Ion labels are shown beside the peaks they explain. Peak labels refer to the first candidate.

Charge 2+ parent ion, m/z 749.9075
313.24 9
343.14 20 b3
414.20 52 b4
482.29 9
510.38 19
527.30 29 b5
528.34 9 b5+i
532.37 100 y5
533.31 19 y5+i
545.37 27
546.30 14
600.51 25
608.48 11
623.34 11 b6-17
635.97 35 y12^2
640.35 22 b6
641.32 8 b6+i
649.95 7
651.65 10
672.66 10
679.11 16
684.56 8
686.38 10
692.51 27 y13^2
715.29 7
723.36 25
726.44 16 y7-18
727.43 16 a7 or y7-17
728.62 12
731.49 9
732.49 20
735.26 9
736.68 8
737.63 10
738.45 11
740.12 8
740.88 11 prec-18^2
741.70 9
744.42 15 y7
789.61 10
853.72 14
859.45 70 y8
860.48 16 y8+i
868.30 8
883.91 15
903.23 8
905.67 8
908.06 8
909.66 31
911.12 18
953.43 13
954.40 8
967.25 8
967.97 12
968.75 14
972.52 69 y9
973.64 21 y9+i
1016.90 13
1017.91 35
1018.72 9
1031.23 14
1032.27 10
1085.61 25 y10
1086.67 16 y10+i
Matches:
- DINALLDPDAKSAR: 99%
Calculated mass: 1497.7787 Da
Precursor mass error: +14.5 ppm
Intensity explained: 52%
Cleavages seen: 8 of 13
Order taken from the database: P8-D9, A10-R14

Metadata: Label-free quantitative proteomics of the free-living diazotroph Azotobacter chroococcum grown under nitrogen-fixing (diazotrophic) and/or phosphorus-mobilizing conditions. Cells were sampled at matched growth and consumption rates to compare proteome changes between conditions. The dataset was later reanalysed to test how statistical methods affect functional enrichment. The sample: organism: Azotobacter chroococcum; strain: NCIMB 8003; material: cells. Proteins were digested with trypsin. Which instrument and fragmentation? Orbitrap Fusion and CID. Fragment masses are of low resolution, good to about 0.5 m/z.